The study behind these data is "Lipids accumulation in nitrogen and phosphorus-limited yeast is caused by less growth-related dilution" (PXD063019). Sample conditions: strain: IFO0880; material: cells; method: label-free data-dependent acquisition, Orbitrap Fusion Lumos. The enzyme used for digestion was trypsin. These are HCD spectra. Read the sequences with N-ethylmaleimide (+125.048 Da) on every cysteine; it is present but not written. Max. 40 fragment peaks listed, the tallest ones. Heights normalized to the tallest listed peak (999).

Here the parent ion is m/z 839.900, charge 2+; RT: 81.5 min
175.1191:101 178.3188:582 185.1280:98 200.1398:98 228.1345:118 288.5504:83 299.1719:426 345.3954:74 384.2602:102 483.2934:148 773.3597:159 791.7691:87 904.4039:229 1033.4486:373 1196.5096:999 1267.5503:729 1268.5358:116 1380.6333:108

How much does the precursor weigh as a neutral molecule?
M = (m/z − 1.00728) × 2 = 1677.785 Da.

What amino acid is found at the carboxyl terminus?
R (arginine).

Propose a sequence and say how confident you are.
LANLAYEMCEAAVR
Confidence: very high
Could also be: -

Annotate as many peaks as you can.
175.1191  y1+
185.1280  b2+
200.1398  int(NL-CO)
228.1345  int(NL)
299.1719  b3+
483.2934  b5+
773.3597  y6+
904.4039  y7+
1033.4486  y8+
1196.5096  y9+
1267.5503  y10+
1380.6333  y11+

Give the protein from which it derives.
BY PROTMAP: gi|342320542|gb|EGU12482.1| Parotid hormone [Rhodotorula glutinis ATCC 204091] (FGENESH: predicted gene_7.101, A0A0K3CH55, Rhodotorula toruloides), residues 160 to 173 (other genes whose proteins hold it: 2).